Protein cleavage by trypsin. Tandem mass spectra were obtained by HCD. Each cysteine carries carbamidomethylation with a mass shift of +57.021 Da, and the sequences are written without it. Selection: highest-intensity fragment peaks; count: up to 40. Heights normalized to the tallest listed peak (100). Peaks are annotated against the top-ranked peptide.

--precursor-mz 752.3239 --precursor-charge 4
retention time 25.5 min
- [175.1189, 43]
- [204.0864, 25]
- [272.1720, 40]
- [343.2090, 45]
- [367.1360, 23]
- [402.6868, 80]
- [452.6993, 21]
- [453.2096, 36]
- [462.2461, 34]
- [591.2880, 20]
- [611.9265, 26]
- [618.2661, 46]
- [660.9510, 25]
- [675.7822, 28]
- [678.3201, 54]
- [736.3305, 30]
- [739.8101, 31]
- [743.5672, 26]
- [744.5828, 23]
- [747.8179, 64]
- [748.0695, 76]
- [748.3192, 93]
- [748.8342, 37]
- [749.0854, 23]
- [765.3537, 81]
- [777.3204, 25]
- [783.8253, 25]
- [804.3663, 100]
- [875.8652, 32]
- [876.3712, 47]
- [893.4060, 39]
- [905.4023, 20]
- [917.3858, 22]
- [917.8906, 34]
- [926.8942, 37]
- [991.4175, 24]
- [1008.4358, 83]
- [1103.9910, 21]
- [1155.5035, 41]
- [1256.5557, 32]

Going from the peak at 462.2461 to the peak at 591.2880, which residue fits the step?
gap=129.0419; residue=glutamate (E); residue mass=129.0426

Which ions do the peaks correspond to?
y1: 175.1189
y3: 462.2461
y4: 591.2880
y5: 678.3201
y6: 765.3537
y7: 893.4060
y8: 1008.4358
y9: 1155.5035
y10: 1256.5557
b3: 367.1360
b8 2+: 452.6993
b11 2+: 618.2661
b12 2+: 675.7822
b13 2+: 739.8101
b16 2+: 875.8652
y6-NH3: 748.3192
y8-NH3: 991.4175
b17-H2O 2+: 917.3858
precursor-H2O 4+: 747.8179
precursor-NH3 4+: 748.0695
b16 2+ isotope: 876.3712
b17-H2O 2+ isotope: 917.8906

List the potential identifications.
1. DNHIHTADTTEDQSGQTFDQSSETWR (prob. 0.99)

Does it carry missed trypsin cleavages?
Missed sites: 0.